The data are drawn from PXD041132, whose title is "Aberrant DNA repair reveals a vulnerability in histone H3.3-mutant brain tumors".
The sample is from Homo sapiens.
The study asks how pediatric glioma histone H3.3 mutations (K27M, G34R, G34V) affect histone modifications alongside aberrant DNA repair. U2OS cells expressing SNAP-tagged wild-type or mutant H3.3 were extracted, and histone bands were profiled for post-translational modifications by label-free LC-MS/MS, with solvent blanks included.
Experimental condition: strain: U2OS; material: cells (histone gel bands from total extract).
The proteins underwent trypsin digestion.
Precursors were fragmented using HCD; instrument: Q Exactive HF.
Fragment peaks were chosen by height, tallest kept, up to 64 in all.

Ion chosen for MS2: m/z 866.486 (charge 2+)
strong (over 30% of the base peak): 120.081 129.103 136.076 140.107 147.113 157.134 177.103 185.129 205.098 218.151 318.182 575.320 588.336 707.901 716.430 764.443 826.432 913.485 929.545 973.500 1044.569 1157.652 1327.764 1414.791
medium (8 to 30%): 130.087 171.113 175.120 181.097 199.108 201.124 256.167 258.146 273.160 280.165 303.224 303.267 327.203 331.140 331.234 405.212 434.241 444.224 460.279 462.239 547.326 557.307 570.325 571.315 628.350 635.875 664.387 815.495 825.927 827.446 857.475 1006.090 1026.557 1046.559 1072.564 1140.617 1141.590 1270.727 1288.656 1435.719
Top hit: GFLSGLLDNVKQELAK, probability 99%
Formula: C78H130N20O24; Calculated monoisotopic mass: 1730.9567 Da; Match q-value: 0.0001; Organism: Homo sapiens
Ion assignments: y10 = 1157.652 | y9 = 1044.569 | imm F = 120.081 | y13 = 1414.791 | y1-H2O = 129.103 | b2 = 205.098 | y12 = 1327.764 | a2 = 177.103 | y13++ = 707.901 | y6 = 716.430 | y2 = 218.151 | y1 = 147.113 | y14++ = 764.443 | internal LA-CO = 157.134 | b3 = 318.182 | y8 = 929.545 | internal LA = 185.129 | y5 = 588.336 | b6 = 575.320 | y12++ = 664.387 | a6 = 547.326 | y1-NH3 = 130.087 | y2-NH3 = 201.124 | b5 = 462.239 | y9-H2O = 1026.557 | y11 = 1270.727 | y5-H2O = 570.325 | y3 = 331.234 | b4 = 405.212 | a5 = 434.241 | b6-H2O = 557.307 | y4 = 460.279 | internal LSG = 258.146 | y5-NH3 = 571.315 | parent-H2O++ = 857.475 | y11++ = 635.875 | b5-H2O = 444.224 | y7 = 815.495 | internal GL = 171.113 | y10-NH3 = 1140.617